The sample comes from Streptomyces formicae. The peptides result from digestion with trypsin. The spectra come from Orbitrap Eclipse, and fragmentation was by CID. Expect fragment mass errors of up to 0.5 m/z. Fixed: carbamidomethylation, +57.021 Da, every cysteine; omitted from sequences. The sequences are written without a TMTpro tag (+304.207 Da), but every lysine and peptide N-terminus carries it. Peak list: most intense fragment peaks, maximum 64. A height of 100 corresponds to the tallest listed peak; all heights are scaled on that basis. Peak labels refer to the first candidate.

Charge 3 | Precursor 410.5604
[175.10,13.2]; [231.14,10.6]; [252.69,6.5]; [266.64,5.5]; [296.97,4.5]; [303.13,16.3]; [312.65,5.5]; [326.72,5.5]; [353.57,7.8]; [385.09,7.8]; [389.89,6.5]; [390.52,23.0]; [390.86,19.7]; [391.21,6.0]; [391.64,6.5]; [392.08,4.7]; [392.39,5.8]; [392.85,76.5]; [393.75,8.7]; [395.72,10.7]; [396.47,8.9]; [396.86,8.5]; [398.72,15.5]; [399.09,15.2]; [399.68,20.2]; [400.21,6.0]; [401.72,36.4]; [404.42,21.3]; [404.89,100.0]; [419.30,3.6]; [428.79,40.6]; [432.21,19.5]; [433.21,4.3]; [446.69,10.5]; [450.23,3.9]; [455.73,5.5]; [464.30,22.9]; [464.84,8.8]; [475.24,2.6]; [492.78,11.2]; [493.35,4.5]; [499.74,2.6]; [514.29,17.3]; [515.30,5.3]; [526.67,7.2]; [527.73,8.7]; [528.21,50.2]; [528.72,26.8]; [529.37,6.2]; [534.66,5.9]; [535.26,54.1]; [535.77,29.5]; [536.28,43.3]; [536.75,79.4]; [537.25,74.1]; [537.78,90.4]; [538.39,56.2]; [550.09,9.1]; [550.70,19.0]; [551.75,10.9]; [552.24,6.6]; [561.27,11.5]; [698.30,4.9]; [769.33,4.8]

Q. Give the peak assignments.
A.
175.10 → y1+
231.14 → b1++
303.13 → y3+
385.09 → y7++
390.86 → b4-H2O++
399.68 → b4++
404.89 → parent-H2O+++
432.21 → y4+
433.21 → y4+ M+1
464.30 → b5++
492.78 → b6++
514.29 → b2-H2O+
528.21 → b7++
561.27 → y5+
698.30 → y6+
769.33 → y7+

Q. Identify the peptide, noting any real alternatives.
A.
1. RAHEEGAR 99%

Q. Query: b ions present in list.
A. b1, b4, b5, b6 and b7.

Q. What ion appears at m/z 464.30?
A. mz=464.30; ion=b5++; description=the first 5 residues (RAHEE), charge 2+

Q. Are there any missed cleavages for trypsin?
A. The enzyme failed to cut after R1, giving a count of 1.

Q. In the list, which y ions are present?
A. y1, y3, y4, y5, y6 and y7.